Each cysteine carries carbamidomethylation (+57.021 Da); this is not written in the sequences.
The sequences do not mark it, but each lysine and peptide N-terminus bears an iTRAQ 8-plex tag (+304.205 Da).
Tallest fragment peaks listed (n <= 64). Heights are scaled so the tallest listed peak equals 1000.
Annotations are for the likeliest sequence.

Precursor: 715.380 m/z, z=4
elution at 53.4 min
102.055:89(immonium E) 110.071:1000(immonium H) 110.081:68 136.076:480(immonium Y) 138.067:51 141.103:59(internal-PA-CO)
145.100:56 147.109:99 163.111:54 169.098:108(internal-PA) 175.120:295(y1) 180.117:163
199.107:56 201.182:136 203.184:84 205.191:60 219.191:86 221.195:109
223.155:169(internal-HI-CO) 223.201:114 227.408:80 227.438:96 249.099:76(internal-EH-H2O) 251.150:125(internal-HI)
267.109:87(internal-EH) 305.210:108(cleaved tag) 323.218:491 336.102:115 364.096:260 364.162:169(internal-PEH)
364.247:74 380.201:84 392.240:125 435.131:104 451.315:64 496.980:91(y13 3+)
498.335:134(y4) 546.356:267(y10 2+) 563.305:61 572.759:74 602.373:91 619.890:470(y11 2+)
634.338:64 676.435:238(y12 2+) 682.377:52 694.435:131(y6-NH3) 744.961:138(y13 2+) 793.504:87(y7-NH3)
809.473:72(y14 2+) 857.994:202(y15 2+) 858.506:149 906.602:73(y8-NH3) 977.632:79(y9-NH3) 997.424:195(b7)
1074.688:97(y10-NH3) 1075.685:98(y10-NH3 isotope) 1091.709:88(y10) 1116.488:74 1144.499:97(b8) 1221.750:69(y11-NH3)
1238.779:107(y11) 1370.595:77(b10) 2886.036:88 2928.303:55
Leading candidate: CGYAGSN[-17.0265]FPEHIFPALVGRPIIR 35%; or other 65%

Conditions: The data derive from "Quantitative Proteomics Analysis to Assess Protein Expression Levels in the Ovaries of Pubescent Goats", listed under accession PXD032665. Taxonomy: Capra hircus. Digestion enzyme: trypsin. Analysis was carried out on Q Exactive HF.